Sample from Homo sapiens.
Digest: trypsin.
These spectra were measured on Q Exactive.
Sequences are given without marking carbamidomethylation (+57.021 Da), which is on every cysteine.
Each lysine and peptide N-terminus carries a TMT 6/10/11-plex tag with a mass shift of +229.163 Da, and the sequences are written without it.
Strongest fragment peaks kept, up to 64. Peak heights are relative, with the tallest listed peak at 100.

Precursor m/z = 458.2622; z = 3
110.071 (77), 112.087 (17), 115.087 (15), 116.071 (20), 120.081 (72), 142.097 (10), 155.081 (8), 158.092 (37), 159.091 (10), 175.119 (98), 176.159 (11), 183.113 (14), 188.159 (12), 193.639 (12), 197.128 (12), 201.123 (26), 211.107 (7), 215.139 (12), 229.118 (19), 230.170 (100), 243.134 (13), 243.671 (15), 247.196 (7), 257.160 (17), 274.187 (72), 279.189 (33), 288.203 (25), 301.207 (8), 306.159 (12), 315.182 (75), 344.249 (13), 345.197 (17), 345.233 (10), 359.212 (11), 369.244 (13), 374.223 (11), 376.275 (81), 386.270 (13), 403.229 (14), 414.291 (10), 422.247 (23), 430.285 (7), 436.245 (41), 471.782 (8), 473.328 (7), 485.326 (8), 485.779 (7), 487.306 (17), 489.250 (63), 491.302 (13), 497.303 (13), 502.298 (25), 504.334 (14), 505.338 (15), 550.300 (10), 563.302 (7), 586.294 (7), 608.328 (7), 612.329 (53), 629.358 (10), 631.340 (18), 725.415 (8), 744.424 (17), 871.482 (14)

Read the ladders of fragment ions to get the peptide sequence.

The uncharged mass of the precursor at m/z 458.2622 (3+) is 1371.765 Da.

The y ions, taken from the C-terminus, build up from water plus a proton (19.018):
y1 175.119: +156.101 = R
y2 274.187: +99.068 = V
y3 403.229: +129.042 = E
y4 502.298: +99.069 = V
y5 631.340: +129.042 = E
y6 744.424: +113.084 = L/I
From the last y ion up to MH+: 628.35 = a gap, not read here

For the b series, read from the N-terminus and start from a proton (1.007):
b1 386.270: +385.263 = R with the terminal +229.16
b3 629.358: +243.088 = a gap, perhaps D + Q, or E + N, or G + W
b5 871.482: +242.124 = a gap, perhaps E + L/I

Partial sequence: R[gap 243.088]LEVEVR. Read L as L or I.

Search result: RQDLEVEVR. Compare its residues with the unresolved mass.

The gap of 243.088 is QD, calculated 243.086.
Peptide mass: 1371.767 Da (calculated).

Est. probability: 0.99
Ion assignments:
175.119	y1
274.187	y2
403.229	y3
502.298	y4
631.340	y5
744.424	y6
386.270	b1
193.639	b1^2
629.358	b3
315.182	b3^2
871.482	b5
436.245	b5^2
485.779	b6^2
550.300	b7^2
158.092	y1-NH3
257.160	y2-NH3
497.303	b2-NH3
612.329	b3-NH3
725.415	b4-NH3
112.087	imm(R-NH3)
230.170	intact tag